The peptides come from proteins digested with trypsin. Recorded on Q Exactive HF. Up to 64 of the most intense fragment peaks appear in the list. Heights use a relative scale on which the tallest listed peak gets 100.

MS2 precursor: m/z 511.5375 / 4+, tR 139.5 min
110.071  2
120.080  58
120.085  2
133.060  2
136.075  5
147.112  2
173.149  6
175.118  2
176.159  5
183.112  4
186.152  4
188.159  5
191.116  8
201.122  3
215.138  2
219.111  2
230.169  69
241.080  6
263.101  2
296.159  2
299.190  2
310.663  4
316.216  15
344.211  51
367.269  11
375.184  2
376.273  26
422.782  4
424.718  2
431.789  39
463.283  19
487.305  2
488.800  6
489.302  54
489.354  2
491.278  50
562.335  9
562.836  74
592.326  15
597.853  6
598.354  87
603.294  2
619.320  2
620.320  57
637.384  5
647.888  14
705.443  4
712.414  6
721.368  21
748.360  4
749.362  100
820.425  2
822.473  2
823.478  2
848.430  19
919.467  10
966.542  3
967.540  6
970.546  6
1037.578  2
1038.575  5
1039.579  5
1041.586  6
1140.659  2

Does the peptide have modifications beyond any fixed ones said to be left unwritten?
Yes, this peptide has a TMT 6/10/11-plex tag on the N-terminus, a TMT 6/10/11-plex tag on K10 and a TMT 6/10/11-plex tag on K11.

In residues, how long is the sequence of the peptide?
A total of 11 residues.

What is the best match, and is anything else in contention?
* (tmt)-NFEEVAFDEK(tmt)K(tmt)	0.99

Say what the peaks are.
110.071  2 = ?
120.080  58 = F immonium
120.085  2 = ?
133.060  2 = ?
136.075  5 = ?
147.112  2 = ?
173.149  6 = ?
175.118  2 = ?
176.159  5 = ?
183.112  4 = ?
186.152  4 = ?
188.159  5 = ?
191.116  8 = internal AF-CO
201.122  3 = ?
215.138  2 = ?
219.111  2 = internal AF
230.169  69 = intact tag
241.080  6 = ?
263.101  2 = internal FD
296.159  2 = ?
299.190  2 = ?
310.663  4 = ?
316.216  15 = a1
344.211  51 = b1
367.269  11 = y2^2+
375.184  2 = ?
376.273  26 = y1
422.782  4 = y3-H2O^2+
424.718  2 = ?
431.789  39 = y3^2+
463.283  19 = a2
487.305  2 = internal EK(tmt)
488.800  6 = ?
489.302  54 = y4^2+
489.354  2 = ?
491.278  50 = b2
562.335  9 = ?
562.836  74 = y5^2+
592.326  15 = a3
597.853  6 = ?
598.354  87 = y6^2+
603.294  2 = b3-NH3
619.320  2 = ?
620.320  57 = b3
637.384  5 = ?
647.888  14 = y7^2+
705.443  4 = ?
712.414  6 = y8^2+
721.368  21 = a4
748.360  4 = ?
749.362  100 = b4
820.425  2 = ?
822.473  2 = ?
823.478  2 = ?
848.430  19 = b5
919.467  10 = b6
966.542  3 = ?
967.540  6 = ?
970.546  6 = ?
1037.578  2 = ?
1038.575  5 = ?
1039.579  5 = ?
1041.586  6 = ?
1140.659  2 = ?

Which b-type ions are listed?
b1, b2, b3, b4, b5 and b6.